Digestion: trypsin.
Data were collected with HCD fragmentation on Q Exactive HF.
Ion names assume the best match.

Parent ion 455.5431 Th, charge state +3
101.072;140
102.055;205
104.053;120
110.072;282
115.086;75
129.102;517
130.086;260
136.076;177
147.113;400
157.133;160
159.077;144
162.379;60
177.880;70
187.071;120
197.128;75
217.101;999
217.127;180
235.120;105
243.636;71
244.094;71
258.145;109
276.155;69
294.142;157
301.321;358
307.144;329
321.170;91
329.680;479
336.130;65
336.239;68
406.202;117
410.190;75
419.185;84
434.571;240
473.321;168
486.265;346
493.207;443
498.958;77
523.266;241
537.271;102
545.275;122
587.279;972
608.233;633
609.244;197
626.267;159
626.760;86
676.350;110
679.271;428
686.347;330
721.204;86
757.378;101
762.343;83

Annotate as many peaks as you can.
y1 +K at 147.113, y3 +GC at 307.144, y5 +GE at 493.207, y6 +D at 608.233, y7 +A at 679.271, y12^2 at 626.267, b5 at 587.279, b5^2 at 294.142, b6 +V at 686.347, b7 +A at 757.378, y1-18 at 129.102, y1-17 at 130.086, internal-ADG at 244.094, E immonium at 102.055

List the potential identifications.
LDRSDVADGEGCK
Match probability: 0.99

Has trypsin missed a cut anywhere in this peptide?
1 left uncut: after R3.

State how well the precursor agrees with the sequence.
Expected m/z 455.5419; deviation +2.7 ppm.

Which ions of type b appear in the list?
b5, b6 and b7.

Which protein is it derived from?
Lon protease homolog 2, peroxisomal (Lonp2, Q9DBN5), residues 589 to 601.